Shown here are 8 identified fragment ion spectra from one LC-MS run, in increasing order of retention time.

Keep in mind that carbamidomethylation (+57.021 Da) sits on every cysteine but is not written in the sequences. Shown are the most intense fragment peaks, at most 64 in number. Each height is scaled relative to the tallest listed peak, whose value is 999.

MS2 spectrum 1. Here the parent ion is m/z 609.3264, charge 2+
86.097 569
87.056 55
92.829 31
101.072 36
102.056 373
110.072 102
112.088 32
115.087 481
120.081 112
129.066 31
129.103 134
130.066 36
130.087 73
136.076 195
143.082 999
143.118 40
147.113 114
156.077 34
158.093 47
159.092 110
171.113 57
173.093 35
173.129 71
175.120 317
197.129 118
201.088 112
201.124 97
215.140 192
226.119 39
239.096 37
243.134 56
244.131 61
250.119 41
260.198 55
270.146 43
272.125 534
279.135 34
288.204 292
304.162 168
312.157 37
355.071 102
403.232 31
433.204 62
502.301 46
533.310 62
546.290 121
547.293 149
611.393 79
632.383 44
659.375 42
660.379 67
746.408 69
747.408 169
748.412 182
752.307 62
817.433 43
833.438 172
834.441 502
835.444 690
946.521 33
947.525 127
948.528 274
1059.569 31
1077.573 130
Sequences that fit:
  AAEISSILEER (confidence 99%)
Formula: C51H88N14O20
Order taken from the database: none
Peak identities: y(1) at 175.12, y(2) at 304.16, y(3) at 433.20, y(4) at 546.29, y(5) at 659.38, y(6) at 746.41, y(7) at 833.44, y(8) at 946.52, b(2) at 143.08, b(3) at 272.13, y(1)-NH3 at 158.09, a(2) at 115.09, a(3) at 244.13, immonium L/I at 86.10, immonium E at 102.06, immonium R-NH3 at 112.09

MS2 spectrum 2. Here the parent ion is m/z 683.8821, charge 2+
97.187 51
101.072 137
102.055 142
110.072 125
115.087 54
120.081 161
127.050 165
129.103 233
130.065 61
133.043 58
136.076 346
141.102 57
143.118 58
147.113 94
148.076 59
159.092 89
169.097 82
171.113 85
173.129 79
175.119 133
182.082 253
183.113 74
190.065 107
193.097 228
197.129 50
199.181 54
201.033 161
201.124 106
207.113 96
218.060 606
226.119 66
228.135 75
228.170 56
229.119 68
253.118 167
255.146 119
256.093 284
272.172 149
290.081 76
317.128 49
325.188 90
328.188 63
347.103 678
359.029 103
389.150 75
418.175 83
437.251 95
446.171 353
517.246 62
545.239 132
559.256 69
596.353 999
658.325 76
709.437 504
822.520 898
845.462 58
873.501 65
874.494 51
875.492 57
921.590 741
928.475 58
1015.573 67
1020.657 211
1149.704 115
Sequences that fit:
  GCEVVIIPAGVPR (confidence 99%)
Formula: C60H103N17O17S
Order taken from the database: G1-C2, P8-V11
Peak identities: y(1) at 175.12, y(2) at 272.17, y(6) at 596.35, y(7) at 709.44, y(8) at 822.52, y(9) at 921.59, y(10) at 1020.66, y(11) at 1149.70, b(2) at 218.06, b(3) at 347.10, b(4) at 446.17, b(5) at 545.24, b(6) at 658.33, y(2)-NH3 at 255.15, a(2) at 190.07, a(4) at 418.18, a(5) at 517.25, internal PA-CO at 141.10, internal PA at 169.10, internal VP at 197.13, internal EV-CO at 201.12, internal PAG at 226.12, internal AGV at 228.14, internal EV at 229.12, internal CE at 290.08, internal PAGV at 325.19, internal EVV at 328.19, internal CEV at 389.15, immonium E at 102.06, immonium C(cam) at 133.04

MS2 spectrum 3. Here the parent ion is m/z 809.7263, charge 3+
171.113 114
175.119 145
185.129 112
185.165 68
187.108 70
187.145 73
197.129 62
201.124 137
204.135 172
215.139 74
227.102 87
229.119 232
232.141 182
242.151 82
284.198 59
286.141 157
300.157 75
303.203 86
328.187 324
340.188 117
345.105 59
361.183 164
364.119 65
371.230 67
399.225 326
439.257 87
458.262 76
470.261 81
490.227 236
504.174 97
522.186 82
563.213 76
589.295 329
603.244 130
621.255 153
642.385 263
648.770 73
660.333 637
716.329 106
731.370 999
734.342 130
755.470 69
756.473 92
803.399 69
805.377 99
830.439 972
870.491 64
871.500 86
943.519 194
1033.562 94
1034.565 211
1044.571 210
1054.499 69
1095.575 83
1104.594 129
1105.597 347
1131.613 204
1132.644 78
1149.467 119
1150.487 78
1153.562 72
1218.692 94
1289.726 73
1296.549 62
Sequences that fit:
  SASEM[+15.9949]VLADDNFSTIVAAVEEGR (confidence 99%)
Formula: C101H163N27O40S
Order taken from the database: S1-M5, D9-N11
Peak identities: y(1) at 175.12, y(2) at 232.14, y(3) at 361.18, y(4) at 490.23, y(5) at 589.30, y(6) at 660.33, y(7) at 731.37, y(8) at 830.44, y(9) at 943.52, y(10) at 1044.57, b(5) at 522.19, b(6) at 621.26, b(7) at 734.34, b(8) at 805.38, b(11) at 1149.47, b(12) at 1296.55, b(5)-H2O at 504.17, b(6)-H2O at 603.24, b(7)-H2O at 716.33, internal VA at 171.11, internal LA at 185.13, internal TI-CO at 187.15, internal TI-H2O at 197.13, internal VE-CO at 201.12, internal TI at 215.14, internal VE at 229.12, internal VAA at 242.15, internal VLA at 284.20, internal LAD at 300.16, internal DDN at 345.11, internal SEM[+15.9949] at 364.12, internal VLAD at 399.23

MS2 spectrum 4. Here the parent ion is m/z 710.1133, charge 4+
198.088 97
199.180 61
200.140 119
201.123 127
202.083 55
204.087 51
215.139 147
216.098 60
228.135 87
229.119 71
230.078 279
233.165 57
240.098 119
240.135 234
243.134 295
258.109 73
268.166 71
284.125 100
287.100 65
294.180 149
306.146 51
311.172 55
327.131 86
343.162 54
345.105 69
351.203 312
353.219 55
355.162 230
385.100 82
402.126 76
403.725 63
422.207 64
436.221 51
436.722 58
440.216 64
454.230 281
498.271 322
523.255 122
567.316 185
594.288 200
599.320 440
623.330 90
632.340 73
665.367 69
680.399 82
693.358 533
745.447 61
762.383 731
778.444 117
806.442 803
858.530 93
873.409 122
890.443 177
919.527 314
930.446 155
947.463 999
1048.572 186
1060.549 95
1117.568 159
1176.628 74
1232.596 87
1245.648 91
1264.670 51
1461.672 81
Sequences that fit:
  [-17.0265]-QKPGEAVILEQSIDNDGLGQYTFGFK (confidence 99%)
Formula: C128H193N31O42
Protein match: Endocuticle structural glycoprotein Abd-6 (Abd-6, A0A222NTA4)
Order taken from the database: Q1-K2, P3-E5, S12-I13, D14-N15, F25-K26
Peak identities: y(2) at 294.18, y(3) at 351.20, y(4) at 498.27, y(5) at 599.32, y(6) at 762.38, y(7) at 890.44, y(8) at 947.46, y(9) at 1060.55, y(10) at 1117.57, y(11) at 1232.60, y(13) at 1461.67, b(2) at 240.14, b(5) at 523.26, b(6) at 594.29, b(7) at 693.36, b(8) at 806.44, b(8)^2 at 403.73, b(9) at 919.53, b(10) at 1048.57, b(11) at 1176.63, y(7)-NH3 at 873.41, y(7)-H2O^2 at 436.72, b(12)-H2O at 1245.65, b(12)-H2O^2 at 623.33, a(7) at 665.37, a(8) at 778.44, internal QS-H2O at 198.09, internal SI at 201.12, internal DN-CO at 202.08, internal LE-CO at 215.14, internal QS at 216.10, internal GLG at 228.14, internal ID at 229.12, internal DN at 230.08, internal EQ-H2O at 240.10, internal LE at 243.13, internal EQ at 258.11, internal PGE at 284.13, internal NDG at 287.10, internal TFG at 306.15, internal IDN at 343.16, internal DND at 345.11, internal PGEA at 355.16, internal DNDG at 402.13, internal PGEAV at 454.23, internal PGEAVI at 567.32

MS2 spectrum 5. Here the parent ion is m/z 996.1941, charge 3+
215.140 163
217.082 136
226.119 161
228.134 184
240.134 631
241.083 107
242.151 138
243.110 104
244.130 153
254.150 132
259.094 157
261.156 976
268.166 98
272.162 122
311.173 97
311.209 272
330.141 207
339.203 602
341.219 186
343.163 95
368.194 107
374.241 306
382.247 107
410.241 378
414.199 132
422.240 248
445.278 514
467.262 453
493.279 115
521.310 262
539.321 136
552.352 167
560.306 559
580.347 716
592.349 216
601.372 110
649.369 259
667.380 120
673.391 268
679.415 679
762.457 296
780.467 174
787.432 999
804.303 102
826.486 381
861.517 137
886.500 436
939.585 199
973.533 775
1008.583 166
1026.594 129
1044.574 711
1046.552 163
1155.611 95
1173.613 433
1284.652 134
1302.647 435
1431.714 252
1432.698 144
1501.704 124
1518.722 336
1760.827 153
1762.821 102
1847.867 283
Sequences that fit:
  TVPAAVAGIVFLSGGQSEEEASVNLDAINK (confidence 98%)
Formula: C130H212N34O46
Order taken from the database: T1-V6, A7-G8, V10-F11, G14-Q16, N29-K30
Peak identities: y(2) at 261.16, y(3) at 374.24, y(4) at 445.28, y(5) at 560.31, y(6) at 673.39, y(7) at 787.43, y(8) at 886.50, y(9) at 973.53, y(10) at 1044.57, y(11) at 1173.61, y(12) at 1302.65, y(13) at 1431.71, y(14) at 1518.72, y(17) at 1760.83, y(18) at 1847.87, b(6) at 539.32, b(8) at 667.38, b(9) at 780.47, b(11) at 1026.59, y(2)-NH3 at 244.13, y(11)-H2O at 1155.61, y(12)-H2O at 1284.65, y(14)-NH3 at 1501.70, b(5)-H2O at 422.24, b(6)-H2O at 521.31, b(7)-H2O at 592.35, b(8)-H2O at 649.37, b(9)-H2O at 762.46, b(10)-H2O at 861.52, b(11)-H2O at 1008.58, internal SE at 217.08, internal NL at 228.13, internal PAA at 240.13, internal EE-H2O at 241.08, internal AAV at 242.15, internal GGQ at 243.11, internal EE at 259.09, internal VPA at 268.17, internal SGGQ at 330.14, internal VPAA at 339.20, internal VAGI at 341.22, internal NLD at 343.16, internal PAAVA at 410.24, internal NLDA at 414.20, internal PAAVAG at 467.26

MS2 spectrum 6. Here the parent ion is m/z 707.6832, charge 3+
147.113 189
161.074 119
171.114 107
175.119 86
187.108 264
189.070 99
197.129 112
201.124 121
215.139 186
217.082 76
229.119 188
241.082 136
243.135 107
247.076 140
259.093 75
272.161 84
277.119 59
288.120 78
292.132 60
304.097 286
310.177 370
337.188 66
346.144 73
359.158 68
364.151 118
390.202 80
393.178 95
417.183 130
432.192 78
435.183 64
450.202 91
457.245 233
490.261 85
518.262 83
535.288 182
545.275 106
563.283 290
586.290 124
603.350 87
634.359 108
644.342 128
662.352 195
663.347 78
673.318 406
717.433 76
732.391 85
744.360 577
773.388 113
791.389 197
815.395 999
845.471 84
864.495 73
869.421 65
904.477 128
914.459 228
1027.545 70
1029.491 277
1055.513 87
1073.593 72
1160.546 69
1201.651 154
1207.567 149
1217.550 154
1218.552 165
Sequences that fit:
  AGYTGLVEIGMDVAASEFYK (confidence 99%)
Formula: C96H145N21O31S
Order taken from the database: A1-Y3
Peak identities: y(1) at 147.11, y(2) at 310.18, y(3) at 457.25, y(4) at 586.29, y(5) at 673.32, y(6) at 744.36, y(7) at 815.40, y(8) at 914.46, y(9) at 1029.49, y(10) at 1160.55, y(11) at 1217.55, b(3) at 292.13, b(4) at 393.18, b(5) at 450.20, b(6) at 563.28, b(7) at 662.35, b(8) at 791.39, b(9) at 904.48, b(12) at 1207.57, b(5)-H2O at 432.19, b(6)-H2O at 545.28, b(7)-H2O at 644.34, b(8)-H2O at 773.39, a(6) at 535.29, a(7) at 634.36, internal GM-CO at 161.07, internal GL at 171.11, internal GM at 189.07, internal VE-CO at 201.12, internal EI-CO at 215.14, internal SE at 217.08, internal VE at 229.12, internal EI at 243.14, internal MD at 247.08, internal TGL at 272.16, internal EF at 277.12, internal ASE at 288.12, internal GMD at 304.10, internal MDV at 346.14, internal AASE at 359.16, internal SEF at 364.15, internal IGMD at 417.18, y(11) iso1 at 1218.55

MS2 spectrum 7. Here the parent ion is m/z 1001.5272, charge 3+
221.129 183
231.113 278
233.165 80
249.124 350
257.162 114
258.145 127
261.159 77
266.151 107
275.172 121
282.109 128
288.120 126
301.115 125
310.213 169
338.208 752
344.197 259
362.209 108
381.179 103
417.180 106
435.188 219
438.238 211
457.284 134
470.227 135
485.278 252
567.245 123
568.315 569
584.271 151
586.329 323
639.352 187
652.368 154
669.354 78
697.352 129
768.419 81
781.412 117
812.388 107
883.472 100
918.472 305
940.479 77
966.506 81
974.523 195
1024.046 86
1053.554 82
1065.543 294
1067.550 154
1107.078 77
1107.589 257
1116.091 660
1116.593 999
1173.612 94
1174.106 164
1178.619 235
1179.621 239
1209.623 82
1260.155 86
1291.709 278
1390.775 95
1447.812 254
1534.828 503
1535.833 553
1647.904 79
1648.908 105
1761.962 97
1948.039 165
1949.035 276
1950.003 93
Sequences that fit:
  [-17.0265]-QLLFTADPSVGENISGVILFHETLYQK (confidence 99%)
Formula: C139H212N32O42
Order taken from the database: Q1-L3, G11-E12, T23-L24, Q26-K27
Peak identities: y(2) at 275.17, y(3) at 438.24, y(5) at 652.37, y(6) at 781.41, y(7) at 918.47, y(8) at 1065.54, y(9) at 1178.62, y(10) at 1291.71, y(11) at 1390.78, y(12) at 1447.81, y(13) at 1534.83, y(14) at 1647.90, y(15) at 1761.96, y(17) at 1948.04, y(17)^2 at 974.52, y(18)^2 at 1024.05, y(19)^2 at 1067.55, y(20)^2 at 1116.09, y(21)^2 at 1173.61, b(3) at 338.21, b(4) at 485.28, b(5) at 586.33, y(2)-H2O at 257.16, y(2)-NH3 at 258.15, y(20)-H2O^2 at 1107.08, y(20)-NH3^2 at 1107.59, b(5)-H2O at 568.32, b(6)-H2O at 639.35, a(3) at 310.21, a(4) at 457.28, internal FT-CO at 221.13, internal FT-H2O at 231.11, internal LF-CO at 233.17, internal FT at 249.12, internal LF at 261.16, internal TAD at 288.12, internal GEN at 301.12, internal LFT-H2O at 344.20, internal LFT at 362.21, internal FTAD at 435.19, internal PSVGE at 470.23, internal PSVGEN at 584.27, y(20)^2 iso1 at 1116.59, y(21)^2 iso1 at 1174.11, y(9) iso1 at 1179.62, y(13) iso1 at 1535.83, y(14) iso1 at 1648.91, y(17) iso1 at 1949.04

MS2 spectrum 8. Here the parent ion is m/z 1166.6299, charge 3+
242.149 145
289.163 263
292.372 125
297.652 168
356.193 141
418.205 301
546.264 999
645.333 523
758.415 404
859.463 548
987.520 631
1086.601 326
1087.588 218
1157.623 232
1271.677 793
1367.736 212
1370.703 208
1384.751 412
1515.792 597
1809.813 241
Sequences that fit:
  SLIWNTDLVETLELQNLMINAVQTIVGAENR (confidence 90%)
Formula: C153H253N41O50S
Order taken from the database: S1-L17, G27-A28, N30-R31
Peak identities: y(2) at 289.16, y(3) at 418.21, y(5) at 546.26, y(6) at 645.33, y(7) at 758.42, y(8) at 859.46, y(9) at 987.52, y(10) at 1086.60, y(11) at 1157.62, y(12) at 1271.68, y(13) at 1384.75, y(14) at 1515.79, b(12)-H2O at 1367.74, internal LQ at 242.15, internal LQN at 356.19

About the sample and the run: The peptides come from proteins digested with trypsin. The peptides were measured on Q Exactive HF.